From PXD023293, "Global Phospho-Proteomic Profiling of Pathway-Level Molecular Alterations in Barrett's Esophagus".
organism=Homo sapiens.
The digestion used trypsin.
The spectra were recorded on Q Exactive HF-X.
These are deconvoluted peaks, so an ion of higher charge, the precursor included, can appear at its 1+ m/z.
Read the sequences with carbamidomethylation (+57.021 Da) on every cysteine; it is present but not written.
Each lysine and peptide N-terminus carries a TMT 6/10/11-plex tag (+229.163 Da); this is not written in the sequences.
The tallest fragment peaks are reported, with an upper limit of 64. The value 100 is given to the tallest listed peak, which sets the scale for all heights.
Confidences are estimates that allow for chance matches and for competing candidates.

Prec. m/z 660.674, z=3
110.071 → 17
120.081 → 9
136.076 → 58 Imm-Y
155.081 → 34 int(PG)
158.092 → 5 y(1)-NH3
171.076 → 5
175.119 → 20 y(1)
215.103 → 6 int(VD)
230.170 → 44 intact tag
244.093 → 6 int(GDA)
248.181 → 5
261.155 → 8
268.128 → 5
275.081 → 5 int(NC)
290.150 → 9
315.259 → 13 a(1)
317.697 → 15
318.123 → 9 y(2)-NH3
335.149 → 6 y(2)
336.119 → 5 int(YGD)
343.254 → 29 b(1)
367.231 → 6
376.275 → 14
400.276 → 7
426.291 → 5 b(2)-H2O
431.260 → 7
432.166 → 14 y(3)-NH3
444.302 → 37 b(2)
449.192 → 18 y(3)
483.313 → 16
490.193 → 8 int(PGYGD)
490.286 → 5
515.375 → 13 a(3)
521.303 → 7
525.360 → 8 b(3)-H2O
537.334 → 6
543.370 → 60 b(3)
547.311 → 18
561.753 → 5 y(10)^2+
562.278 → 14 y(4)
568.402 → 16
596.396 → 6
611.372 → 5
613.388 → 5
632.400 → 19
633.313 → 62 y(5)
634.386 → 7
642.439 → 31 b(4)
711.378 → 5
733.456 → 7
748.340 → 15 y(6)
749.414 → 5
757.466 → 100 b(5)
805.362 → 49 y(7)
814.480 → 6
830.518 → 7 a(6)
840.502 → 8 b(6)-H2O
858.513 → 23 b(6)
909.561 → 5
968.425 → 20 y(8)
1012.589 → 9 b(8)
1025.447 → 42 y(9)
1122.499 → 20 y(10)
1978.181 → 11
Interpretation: LTVVDTPGYGDAINCR
ID confidence: 0.99
PTMs: only the fixed ones
Share of listed intensity explained: 76%
Backbone bonds with an ion: 15 of 15
Protein match: Septin-2 (SEPTIN2, Q15019)
Residues: 97-112
Residues the ladder does not order: none